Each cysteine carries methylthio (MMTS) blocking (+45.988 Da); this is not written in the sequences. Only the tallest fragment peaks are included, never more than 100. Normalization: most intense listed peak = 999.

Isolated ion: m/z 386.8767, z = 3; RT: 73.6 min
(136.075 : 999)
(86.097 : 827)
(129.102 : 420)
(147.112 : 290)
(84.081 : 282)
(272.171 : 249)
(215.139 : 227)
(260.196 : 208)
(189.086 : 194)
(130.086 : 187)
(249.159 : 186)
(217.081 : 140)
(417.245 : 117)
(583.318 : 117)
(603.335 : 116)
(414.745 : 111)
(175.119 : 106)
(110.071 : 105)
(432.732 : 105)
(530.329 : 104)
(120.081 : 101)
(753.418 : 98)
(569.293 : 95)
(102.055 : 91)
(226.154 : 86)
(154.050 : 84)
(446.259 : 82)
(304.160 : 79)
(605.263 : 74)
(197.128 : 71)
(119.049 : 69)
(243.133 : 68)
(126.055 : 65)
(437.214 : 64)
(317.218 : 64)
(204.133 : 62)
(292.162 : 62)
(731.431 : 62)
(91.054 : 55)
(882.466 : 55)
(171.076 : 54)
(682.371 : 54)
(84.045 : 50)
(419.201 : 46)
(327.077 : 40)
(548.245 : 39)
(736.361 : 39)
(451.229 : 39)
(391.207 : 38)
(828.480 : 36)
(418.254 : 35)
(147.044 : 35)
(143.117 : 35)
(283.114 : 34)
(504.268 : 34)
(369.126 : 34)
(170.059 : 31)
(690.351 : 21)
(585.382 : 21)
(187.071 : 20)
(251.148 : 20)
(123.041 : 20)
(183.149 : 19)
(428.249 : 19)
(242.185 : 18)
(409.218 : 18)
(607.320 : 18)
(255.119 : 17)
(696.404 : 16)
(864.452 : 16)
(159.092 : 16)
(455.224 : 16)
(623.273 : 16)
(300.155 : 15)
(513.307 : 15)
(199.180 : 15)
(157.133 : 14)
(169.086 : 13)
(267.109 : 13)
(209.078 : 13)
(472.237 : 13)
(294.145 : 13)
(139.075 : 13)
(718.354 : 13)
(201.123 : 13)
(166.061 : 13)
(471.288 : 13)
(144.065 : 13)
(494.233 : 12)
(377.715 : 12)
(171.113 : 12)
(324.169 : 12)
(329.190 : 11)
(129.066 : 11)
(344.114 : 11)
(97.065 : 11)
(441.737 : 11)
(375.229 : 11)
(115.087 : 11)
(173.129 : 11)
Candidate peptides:
1. YLEGLHEGLK (0.99)
Modifications: none | Elemental formula: C53H83N13O16 | Calculated mass: 1157.6081 Da | Precursor error: +0.2 ppm | Intensity explained: 61% | Bond coverage: 8 of 9 | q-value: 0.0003 | From protein: Low affinity vacuolar monovalent cation/H(+) antiporter (VNX1, P42839) | Position in protein: 53-62 | Protein's organism: Saccharomyces cerevisiae | Observed mass: 1157.608 Da | Residues whose order the peaks leave open: Y1-L2
Assignments: 84.045 -> immonium E-H2O; 84.081 -> immonium K-NH3; 86.097 -> immonium L/I; 102.055 -> immonium E; 110.071 -> immonium H; 129.102 -> y1-H2O+; 130.086 -> y1-NH3+; 136.075 -> immonium Y; 143.117 -> internal GL-CO; 147.112 -> y1+; 171.113 -> internal GL; 187.071 -> internal EG; 215.139 -> internal LE-CO; 242.185 -> y2-H2O+; 243.133 -> internal LE; 249.159 -> a2+; 251.148 -> internal LH; 260.196 -> y2+; 267.109 -> internal HE; 292.162 -> y5++; 300.155 -> internal LEG; 317.218 -> y3+; 428.249 -> y4-H2O+; 432.732 -> y8-H2O++; 437.214 -> internal EGLH; 441.737 -> y8++; 446.259 -> y4+; 583.318 -> y5+; 696.404 -> y6+; 753.418 -> y7+; 864.452 -> y8-H2O+; 882.466 -> y8+
Probably co-isolated: SELPKVEDLK, charge 3, m/z 386.55; its peaks: 217.081 -> b2+; 504.268 -> y4+; 603.335 -> y5+; 731.431 -> y6+; 828.480 -> y7+

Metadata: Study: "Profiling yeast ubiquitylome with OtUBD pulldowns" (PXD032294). Sampled organism(s): Saccharomyces cerevisiae. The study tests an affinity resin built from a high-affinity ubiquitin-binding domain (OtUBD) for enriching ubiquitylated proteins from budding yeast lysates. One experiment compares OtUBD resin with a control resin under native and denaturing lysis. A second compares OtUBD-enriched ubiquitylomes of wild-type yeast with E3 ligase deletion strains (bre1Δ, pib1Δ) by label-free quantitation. The sample: material: whole cell lysate, affinity pulldown eluate; medium: YPD; time: mid-exponential phase. The protein sample was treated with trypsin for digestion. Spectrometer: Q Exactive.